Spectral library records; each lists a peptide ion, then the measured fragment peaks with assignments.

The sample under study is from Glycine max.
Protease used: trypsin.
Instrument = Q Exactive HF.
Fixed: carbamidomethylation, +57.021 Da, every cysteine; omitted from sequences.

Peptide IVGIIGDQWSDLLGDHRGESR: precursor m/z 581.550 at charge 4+
```text
160.094(9)
170.060(5)
171.113(22) "GI internal"
173.055(7) "GD internal"
175.119(19) "y1"
183.149(11)
185.165(100) "a2"
199.181(24) "II-28 internal"
201.123(12) "DL-28 internal"
211.143(6)
213.160(38) "b2"
227.175(11) "II internal"
229.118(6) "DL internal"
244.093(8) "DQ internal"
245.127(5) "y2-17"
260.197(3)
262.151(56) "y2"
270.181(49) "b3"
284.198(10) "GII internal"
286.139(20) "y7^3+"
301.115(11) "GDQ internal"
303.167(9)
316.151(6) "SDL internal"
355.270(23) "a4"
371.191(74) "y6^2+"
383.266(21) "b4"
414.199(10) "IGDQ internal"
448.216(18) "y4"
457.213(14) "y8^2+"
461.249(8)
480.233(8) "HRGE internal"
496.351(5) "b5"
500.179(5)
513.756(11) "y9^2+"
514.259(12) "y18^4+"
560.315(8)
570.297(28) "y10^2+"
585.276(6)
627.812(24) "y11^2+"
659.385(7)
662.322(12) "y12-18^2+"
671.329(50) "y12^2+"
681.343(5)
683.377(5)
724.349(10) "y6-17"
741.377(32) "y6"
744.439(11)
755.375(6)
755.872(6)
756.363(6)
764.367(21) "y13^2+"
796.453(6) "b8"
802.347(5)
807.439(5)
819.880(12) "y14-17^2+"
820.893(6)
828.404(11) "y14^2+"
878.444(5)
885.912(5) "y15^2+"
896.398(11) "y8-17"
905.420(8) "y16-18^2+"
914.423(34) "y16^2+"
970.965(6) "y17^2+"
971.467(10) "y17^2+ isotope"
```
Estimated probability: 99%

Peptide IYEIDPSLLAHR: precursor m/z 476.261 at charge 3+
```text
101.072(3)
102.055(6) "immonium E"
110.072(12) "immonium H"
119.049(4)
120.081(18)
129.066(3)
129.102(30)
130.065(3)
130.086(6)
136.076(100) "immonium Y"
143.118(3)
145.097(6)
147.044(3)
147.113(6)
157.097(8) "PS-28 internal"
158.093(3) "y1-17"
159.091(4)
167.081(5) "PS-18 internal"
171.113(3)
173.093(2)
175.119(27) "y1"
183.150(2)
185.092(10) "PS internal"
185.165(3)
197.128(13)
200.140(4)
201.123(6) "SL internal"
215.139(20) "EI-28 internal"
225.123(7) "EI-18 internal"
227.176(3) "LL internal"
229.118(4) "ID internal"
234.145(4)
243.134(3) "EI internal"
249.160(33) "a2"
265.118(22) "YE-28 internal"
277.155(9) "b2"
280.167(4) "PSL-18 internal"
282.108(3) "DPS-18 internal"
288.202(3)
293.113(21) "YE internal"
295.151(4) "y2-17"
298.176(4) "PSL internal"
300.119(2) "DPS internal"
312.178(8) "y2"
340.152(4)
345.620(4)
366.187(3) "y3-17"
383.215(26) "y3"
397.238(23) "y7^2+"
406.198(5) "b3"
454.227(3)
468.178(3)
496.299(26) "y4"
521.221(2) "YEID internal"
548.352(3)
549.355(3)
609.384(13) "y5"
664.378(4)
696.414(15) "y6"
724.343(3)
775.435(3)
793.465(52) "y7"
908.494(11) "y8"
1021.565(4)
```
Estimated probability: 99%

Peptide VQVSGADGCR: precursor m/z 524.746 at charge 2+
```text
74.061(4)
84.045(6) "immonium Q-17"
84.081(23)
86.097(21)
87.056(22)
88.040(19) "immonium D"
99.055(4)
101.071(6) "immonium Q"
110.072(4)
115.050(35)
117.102(57)
127.050(13) "SG-18 internal"
129.102(18)
130.086(4)
133.061(6)
136.076(23)
145.060(5) "SG internal"
147.113(12)
158.092(14) "y1-17"
159.091(5)
173.055(23) "DG internal"
175.119(16) "y1"
184.071(5)
194.081(7)
200.139(17) "a2"
211.010(4)
211.108(29) "b2-17"
212.067(5)
218.060(4) "GC internal"
218.151(4)
228.134(100) "b2"
230.076(26)
242.079(4)
269.088(4)
287.099(4)
289.159(5)
327.201(5) "b3"
392.171(44) "y3"
466.202(5) "y9-18^2+"
475.239(7)
507.200(4) "y4"
578.230(5) "y5"
589.283(30)
635.255(18) "y6"
704.305(6)
722.289(62) "y7"
723.284(12)
761.326(13)
818.343(17)
821.356(52) "y8"
932.378(7)
```
Estimated probability: 99%

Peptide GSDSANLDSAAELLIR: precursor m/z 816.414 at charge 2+
```text
120.081(10)
126.054(6)
127.050(6) "b2-18"
129.102(12)
130.065(5)
130.086(4)
136.076(20)
145.061(8) "b2"
147.112(7)
159.076(7) "SA internal"
159.091(15)
171.076(5)
173.128(5)
175.119(25) "y1"
181.060(7)
185.055(5) "SD-18 internal"
186.087(3) "AN internal"
187.144(7)
200.139(7) "NL-28 internal"
201.123(8)
203.066(10) "SD internal"
204.086(6)
215.139(3)
216.098(3)
228.134(7) "NL internal"
242.077(14) "b3-18"
256.093(7) "DSA-18 internal"
260.087(6) "b3"
268.092(3)
272.088(3)
273.120(5) "SAN internal"
274.102(3) "DSA internal"
286.103(4)
288.203(11) "y2"
302.098(7)
329.109(10) "b4-18"
347.121(9) "b4"
355.124(8)
365.109(3)
372.151(5)
382.137(5)
400.145(9) "b5-18"
401.287(12) "y3"
418.155(8) "b5"
469.170(6)
479.152(5)
497.165(13)
514.370(20) "y4"
515.174(21) "b6-17"
532.201(3) "b6"
600.261(4)
610.250(6)
628.257(8) "b7-17"
643.415(12) "y5"
714.451(23) "y6"
725.302(3)
785.487(21) "y7"
872.519(65) "y8"
969.531(6) "y9-18"
987.546(100) "y9"
1100.630(49) "y10"
1197.646(5) "y11-17"
1214.669(48) "y11"
1285.715(15) "y12"
```
Estimated probability: 99%

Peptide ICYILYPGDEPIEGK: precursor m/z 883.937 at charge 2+
```text
129.102(16) "y1-18"
130.085(5) "y1-17"
131.117(15)
133.043(3) "immonium C(cam)"
136.075(37) "immonium Y"
147.113(17) "y1"
153.102(4)
175.118(5)
181.097(6)
183.149(15) "PI-28 internal"
185.165(3)
187.144(10)
204.134(5) "y2"
211.143(10) "PI internal"
216.097(4)
227.139(3)
227.174(3) "IL internal"
245.096(12)
246.127(11) "a2"
249.159(14) "YI-28 internal"
257.094(5)
260.197(15)
270.108(4) "PGD internal"
274.122(72) "b2"
277.155(17) "YI internal"
296.106(11) "CY-28 internal"
315.165(9) "y3-18"
324.100(26) "CY internal"
333.178(5) "y3"
340.187(5) "EPI internal"
346.176(24)
359.266(4)
390.240(15) "YIL internal"
392.165(12)
399.151(18) "PGDE internal"
409.188(5) "a3"
419.228(4)
437.185(86) "b3"
459.260(6)
469.240(3)
477.253(3)
496.206(4) "PGDEP internal"
505.249(4)
522.277(6) "a4"
543.314(58) "y5"
550.268(31) "b4"
551.278(9)
574.357(3)
609.294(4)
645.398(3)
654.345(4) "y6-18"
672.357(11) "y6"
713.338(4)
738.336(14)
772.356(4)
844.411(11) "y8"
923.442(9) "y9-18"
941.458(100) "y9"
941.645(5)
1104.517(36) "y10"
1217.610(17) "y11"
1262.476(10)
1409.541(13)
1492.601(10)
```
Estimated probability: 99%

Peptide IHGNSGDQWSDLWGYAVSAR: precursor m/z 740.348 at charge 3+
```text
158.092(5) "y1-17"
159.091(95) "immonium W"
166.060(5)
170.060(8)
173.128(2)
175.119(18) "y1"
187.086(5)
187.144(4)
195.088(2) "HG internal"
201.123(8)
215.139(5)
221.092(2) "GY internal"
227.082(3)
232.140(15)
234.124(5)
235.108(2) "YA internal"
246.155(4) "y2"
251.150(12) "b2"
272.176(5)
278.114(8)
292.128(9) "GYA internal"
293.112(8)
296.161(10)
314.171(5)
316.161(8) "y3-17"
333.188(17) "y3"
363.201(2)
371.134(4) "WSD-18 internal"
379.163(7)
389.146(5) "WSD internal"
407.156(12)
409.245(4)
422.213(3) "b4"
432.256(15) "y4"
503.293(24) "y5"
531.290(11)
568.211(5)
628.346(2)
646.322(8)
660.362(4)
666.355(20) "y6"
681.296(14) "b7"
706.348(4) "y7-17"
723.377(100) "y7"
745.387(16)
809.352(32) "b8"
841.458(4)
858.465(9)
893.458(3)
909.455(47) "y8"
959.511(28)
995.427(2) "b9"
996.451(2)
1022.536(11) "y9"
1056.521(7)
1072.597(6)
1073.598(6)
1082.481(2)
1137.560(10) "y10"
1180.459(2) "b11-17"
1197.489(24) "b11"
1224.599(11) "y11"
1283.584(2)
1310.576(11) "b12"
```
Estimated probability: 99%